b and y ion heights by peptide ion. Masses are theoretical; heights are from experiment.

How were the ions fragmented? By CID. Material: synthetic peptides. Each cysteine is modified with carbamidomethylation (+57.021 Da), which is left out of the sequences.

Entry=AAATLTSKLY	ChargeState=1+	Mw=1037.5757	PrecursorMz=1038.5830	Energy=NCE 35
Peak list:
423.260 20 <y3>, 428.250 30 <b5>, 510.292 40 <y4>, 529.298 40 <b6>,
611.340 50 <y5>, 616.330 50 <b7>, 724.424 20 <y6>, 744.425 190 <b8>,
825.472 30 <y7>, 857.509 999 <b9>, 896.509 20 <y8>
//

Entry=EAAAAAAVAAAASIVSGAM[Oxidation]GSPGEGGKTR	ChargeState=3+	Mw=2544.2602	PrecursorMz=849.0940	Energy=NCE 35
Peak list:
272.124 20 <b3>, 343.161 20 <b4>, 401.214 10 <y8(2+)>, 414.198 30 <b5>,
485.235 40 <b6>, 518.305 10 <y5>, 556.273 60 <b7>, 610.788 40 <y13(2+)>,
654.304 50 <y14(2+)>, 655.341 100 <b8>, 704.369 60 <y7>, 726.378 90 <b9>,
760.380 70 <y16(2+)>, 797.415 70 <b10>, 801.421 30 <y8>, 803.896 220 <y17(2+)>,
839.415 180 <y18(2+)>, 868.452 30 <b11>, 874.933 390 <y19(2+)>, 910.452 729 <y20(2+)>,
939.489 40 <b12>, 945.971 949 <y21(2+)>, 995.505 759 <y22(2+)>, 1026.521 20 <b13>,
1031.023 949 <y23(2+)>, 1066.542 999 <y24(2+)>, 1102.060 559 <y25(2+)>, 1137.579 210 <y26(2+)>,
1173.098 160 <y27(2+)>, 1220.569 10 <y13>
//

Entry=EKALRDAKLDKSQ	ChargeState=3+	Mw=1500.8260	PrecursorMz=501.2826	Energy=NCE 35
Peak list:
234.108 16 <y2>, 357.201 16 <b6(2+)>, 359.708 48 <y6(2+)>, 362.203 16 <y3>,
392.719 16 <b7(2+)>, 395.227 999 <y7(2+)>, 442.266 16 <b4>, 452.740 32 <y8(2+)>,
456.767 97 <b8(2+)>, 477.230 161 <y4>, 570.822 32 <b10(2+)>, 587.333 32 <y10(2+)>,
590.314 193 <y5>, 622.852 258 <y11(2+)>, 634.870 64 <b11(2+)>, 678.386 48 <b12(2+)>,
713.394 322 <b6>
//

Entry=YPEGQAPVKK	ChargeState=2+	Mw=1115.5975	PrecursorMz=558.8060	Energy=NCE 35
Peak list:
261.123 110 <b2>, 275.208 120 <y2>, 364.227 20 <y7(2+)>, 374.276 10 <y3>,
390.166 110 <b3>, 428.748 120 <y8(2+)>, 447.187 20 <b4>, 471.329 160 <y4>,
477.274 999 <y9(2+)>, 485.753 150 <b9(2+)>, 542.366 100 <y5>, 575.246 20 <b5>,
646.283 110 <b6>, 670.425 30 <y6>, 727.446 280 <y7>, 842.404 270 <b8>,
856.489 300 <y8>, 953.541 50 <y9>, 970.499 350 <b9>
//

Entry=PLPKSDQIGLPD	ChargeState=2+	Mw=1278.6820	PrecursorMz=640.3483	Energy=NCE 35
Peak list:
211.144 40 <b2>, 231.098 360 <y2>, 344.182 10 <y3>, 401.203 20 <y4>,
468.761 40 <b9(2+)>, 514.287 20 <y5>, 525.303 120 <b10(2+)>, 535.280 150 <y10(2+)>,
573.830 60 <b11(2+)>, 591.822 20 <y11(2+)>, 766.409 40 <b7>, 879.493 100 <b8>,
936.515 50 <b9>, 1049.599 999 <b10>, 1069.552 240 <y10>
//

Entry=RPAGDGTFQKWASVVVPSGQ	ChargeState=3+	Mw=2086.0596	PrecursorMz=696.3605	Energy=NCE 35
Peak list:
388.183 250 <y4>, 487.251 120 <y5>, 586.320 40 <y6>, 658.331 30 <b12(2+)>,
751.381 130 <b14(2+)>, 800.915 320 <b15(2+)>, 802.384 100 <b8>, 850.449 999 <b16(2+)>,
942.492 20 <b18(2+)>, 971.003 40 <b19(2+)>
//

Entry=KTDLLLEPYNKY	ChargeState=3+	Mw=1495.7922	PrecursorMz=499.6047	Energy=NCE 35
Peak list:
182.081 30 <y1>, 286.176 10 <b5(2+)>, 342.718 999 <b6(2+)>, 407.239 639 <b7(2+)>,
424.219 40 <y3>, 455.766 20 <b8(2+)>, 458.261 40 <b4>, 463.735 50 <y7(2+)>,
571.345 310 <b5>, 587.282 30 <y4>, 658.366 100 <b11(2+)>, 684.429 929 <b6>,
684.856 310 <y11(2+)>, 813.472 390 <b7>
//

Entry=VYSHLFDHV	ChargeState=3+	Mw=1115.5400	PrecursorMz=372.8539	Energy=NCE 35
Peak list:
118.086 40 <y1>, 244.119 10 <b4(2+)>, 255.145 30 <y2>, 259.124 20 <y4(2+)>,
263.139 120 <b2>, 300.661 30 <b5(2+)>, 315.666 50 <y5(2+)>, 350.171 30 <b3>,
384.195 80 <y6(2+)>, 427.711 969 <y7(2+)>, 487.230 50 <b4>, 500.238 160 <b8(2+)>,
509.243 999 <y8(2+)>, 517.241 70 <y4>, 630.325 60 <y5>
//

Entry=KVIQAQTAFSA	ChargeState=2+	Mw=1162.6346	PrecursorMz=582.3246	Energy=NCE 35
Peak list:
177.087 120 <y2>, 228.171 10 <b2>, 324.155 150 <y3>, 341.255 110 <b3>,
395.193 30 <y4>, 420.751 20 <b8(2+)>, 469.313 130 <b4>, 494.285 250 <b9(2+)>,
496.240 210 <y5>, 537.801 999 <b10(2+)>, 540.350 170 <b5>, 624.299 100 <y6>,
668.409 240 <b6>, 695.336 120 <y7>, 769.457 110 <b7>, 823.394 160 <y8>,
840.494 400 <b8>, 936.479 30 <y9>, 987.562 719 <b9>
//

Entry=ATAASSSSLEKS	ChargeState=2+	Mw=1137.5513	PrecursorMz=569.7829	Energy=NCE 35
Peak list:
173.092 70 <b2>, 234.145 220 <y2>, 244.129 90 <b3>, 315.166 290 <b4>,
363.187 140 <y3>, 402.198 160 <b5>, 412.703 10 <y8(2+)>, 476.271 100 <y4>,
483.741 230 <y10(2+)>, 489.230 100 <b6>, 517.262 799 <b11(2+)>, 534.264 90 <y11(2+)>,
563.304 90 <y5>, 576.262 30 <b7>, 650.336 280 <y6>, 663.294 50 <b8>,
737.368 509 <y7>, 776.378 120 <b9>, 824.400 999 <y8>, 895.437 440 <y9>,
905.421 829 <b10>, 966.474 649 <y10>, 1033.516 70 <b11>
//